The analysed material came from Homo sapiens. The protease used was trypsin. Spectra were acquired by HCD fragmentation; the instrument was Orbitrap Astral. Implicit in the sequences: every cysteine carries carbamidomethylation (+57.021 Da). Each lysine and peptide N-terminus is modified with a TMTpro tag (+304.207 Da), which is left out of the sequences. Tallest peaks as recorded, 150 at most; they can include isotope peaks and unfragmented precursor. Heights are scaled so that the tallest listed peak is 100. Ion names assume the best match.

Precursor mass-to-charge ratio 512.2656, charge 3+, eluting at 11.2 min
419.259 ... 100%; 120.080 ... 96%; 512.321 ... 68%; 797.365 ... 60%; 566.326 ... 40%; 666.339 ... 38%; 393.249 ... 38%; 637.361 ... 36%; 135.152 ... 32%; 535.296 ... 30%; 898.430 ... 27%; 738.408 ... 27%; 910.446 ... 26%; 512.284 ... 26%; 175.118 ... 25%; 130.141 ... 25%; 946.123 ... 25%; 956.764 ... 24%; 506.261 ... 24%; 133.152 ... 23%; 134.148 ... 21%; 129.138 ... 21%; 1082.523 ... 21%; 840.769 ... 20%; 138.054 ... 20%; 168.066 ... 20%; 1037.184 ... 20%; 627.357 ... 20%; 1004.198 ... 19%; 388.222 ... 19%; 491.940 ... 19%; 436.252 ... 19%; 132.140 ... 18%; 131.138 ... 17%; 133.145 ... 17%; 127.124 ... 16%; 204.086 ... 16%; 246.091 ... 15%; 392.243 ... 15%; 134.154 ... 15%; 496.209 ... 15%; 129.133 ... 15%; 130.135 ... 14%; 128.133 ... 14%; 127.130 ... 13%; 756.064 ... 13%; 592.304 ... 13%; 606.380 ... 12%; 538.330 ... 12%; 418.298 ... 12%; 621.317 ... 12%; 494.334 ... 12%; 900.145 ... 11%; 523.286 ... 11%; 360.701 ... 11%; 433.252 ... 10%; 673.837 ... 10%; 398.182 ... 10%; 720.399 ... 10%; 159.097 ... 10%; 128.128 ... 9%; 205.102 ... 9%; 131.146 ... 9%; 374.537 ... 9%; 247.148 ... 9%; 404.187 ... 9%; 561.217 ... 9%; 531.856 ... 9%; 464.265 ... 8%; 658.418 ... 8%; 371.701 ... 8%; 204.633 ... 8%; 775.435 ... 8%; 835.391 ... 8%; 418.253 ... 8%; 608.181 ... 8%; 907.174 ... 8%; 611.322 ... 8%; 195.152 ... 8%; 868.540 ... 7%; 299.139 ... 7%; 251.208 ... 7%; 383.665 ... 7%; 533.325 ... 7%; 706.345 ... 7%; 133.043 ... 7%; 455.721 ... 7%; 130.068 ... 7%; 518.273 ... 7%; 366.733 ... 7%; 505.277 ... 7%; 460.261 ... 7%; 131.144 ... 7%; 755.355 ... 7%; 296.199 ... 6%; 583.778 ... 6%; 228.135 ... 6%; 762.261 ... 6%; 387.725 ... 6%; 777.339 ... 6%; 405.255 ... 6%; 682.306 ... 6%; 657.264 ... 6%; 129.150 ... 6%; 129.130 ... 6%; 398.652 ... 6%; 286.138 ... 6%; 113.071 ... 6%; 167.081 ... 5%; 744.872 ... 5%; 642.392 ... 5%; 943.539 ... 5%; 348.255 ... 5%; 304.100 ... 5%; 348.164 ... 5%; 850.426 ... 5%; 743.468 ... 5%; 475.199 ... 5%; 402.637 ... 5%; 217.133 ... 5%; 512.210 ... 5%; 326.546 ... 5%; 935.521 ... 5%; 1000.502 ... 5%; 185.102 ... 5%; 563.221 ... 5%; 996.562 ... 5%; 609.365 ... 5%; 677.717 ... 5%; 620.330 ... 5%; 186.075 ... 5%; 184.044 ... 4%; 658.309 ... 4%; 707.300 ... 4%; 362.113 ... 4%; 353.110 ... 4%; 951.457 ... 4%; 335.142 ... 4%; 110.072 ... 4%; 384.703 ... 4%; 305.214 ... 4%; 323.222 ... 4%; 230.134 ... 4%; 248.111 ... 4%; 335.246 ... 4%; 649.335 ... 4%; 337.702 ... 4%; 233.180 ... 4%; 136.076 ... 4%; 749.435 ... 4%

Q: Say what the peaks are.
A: y1 +R 175.118, y4 +NFV 535.296, y5 +M 666.339, y6 +M 797.365, y7 +T 898.430, b1 +N 419.259, b2 +F 566.326, b3 +A 637.361, b4 +T 738.408, b6 +MM 1000.502, y4-NH3 518.273, y8-H2O 951.457, b3-NH3 620.330, b4-H2O 720.399, a2 538.330, a3 609.365, p-H2O+++ 506.261, F immonium 120.080, cleaved tag 305.214, reporter 127.124, reporter 127.130, reporter 128.128, reporter 128.133, reporter 129.130, reporter 129.133, reporter 129.138, reporter 130.135, reporter 130.141, reporter 131.138, reporter 131.144, reporter 131.146, reporter 132.140, reporter 133.145, reporter 133.152, reporter 134.148, reporter 134.154, reporter 135.152

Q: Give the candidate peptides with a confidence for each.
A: NFATMMNFVR - very strong, 99%